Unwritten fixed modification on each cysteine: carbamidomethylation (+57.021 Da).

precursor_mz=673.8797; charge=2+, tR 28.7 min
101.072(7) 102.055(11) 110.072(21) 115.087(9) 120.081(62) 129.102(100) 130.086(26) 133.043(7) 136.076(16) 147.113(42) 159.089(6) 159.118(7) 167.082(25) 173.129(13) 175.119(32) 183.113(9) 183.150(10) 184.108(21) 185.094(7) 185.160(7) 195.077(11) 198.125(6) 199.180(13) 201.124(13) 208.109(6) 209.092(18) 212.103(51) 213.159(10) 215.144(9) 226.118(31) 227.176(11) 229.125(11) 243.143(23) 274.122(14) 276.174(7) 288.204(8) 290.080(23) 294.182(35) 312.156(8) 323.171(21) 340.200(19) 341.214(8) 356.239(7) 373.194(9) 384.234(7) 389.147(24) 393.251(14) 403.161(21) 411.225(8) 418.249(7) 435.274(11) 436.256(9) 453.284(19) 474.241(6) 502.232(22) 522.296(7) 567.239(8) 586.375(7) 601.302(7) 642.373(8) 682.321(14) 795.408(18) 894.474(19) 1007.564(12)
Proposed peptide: PNKLVLCEVFK
Confidence: 99%
Mods: only the fixed ones
Molecular formula: C62H103N15O16S
Calculated mass: 1345.7428 Da
Mass error: +1.5 ppm
Matched intensity: 55%
Cleavages seen: 9 of 10
From protein: Glutamine synthetase (Glul, P15105)
Location: 93-103
Organism: Mus musculus
Neutral mass: 1345.745 Da
Peptide ends: one end was not made by the enzyme
Peaks accounted for:
  102.055 E immonium
  120.081 F immonium
  129.102 y1-H2O
  130.086 y1-NH3
  133.043 C(cam) immonium
  147.113 y1
  184.108 a2
  195.077 b2-NH3
  212.103 b2
  294.182 y2
  323.171 b3-NH3
  340.200 b3
  373.194 int(VLC)
  389.147 int(CEV)
  393.251 y3
  435.274 b4-H2O
  436.256 b4-NH3
  453.284 b4
  502.232 int(VLCE)
  522.296 y4
  682.321 y5
  795.408 y6
  894.474 y7
  1007.564 y8

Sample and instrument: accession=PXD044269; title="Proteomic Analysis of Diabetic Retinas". The sample material stems from Mus musculus. The study asks how diabetes changes the retinal proteome and O-glycoproteome in mice. Retinas from streptozotocin-induced diabetic and vehicle-treated control mice were taken 12 weeks after injection and analysed by global GeLC-MS/MS proteomics, with a separate O-glycan enriched workflow. Conditions of this sample: strain: C57BL/6J; material: retina; extract: global proteome (no glycan enrichment). Enzyme used for proteolysis: trypsin. Acquisition details: instrument LTQ Orbitrap Velos, fragmentation HCD.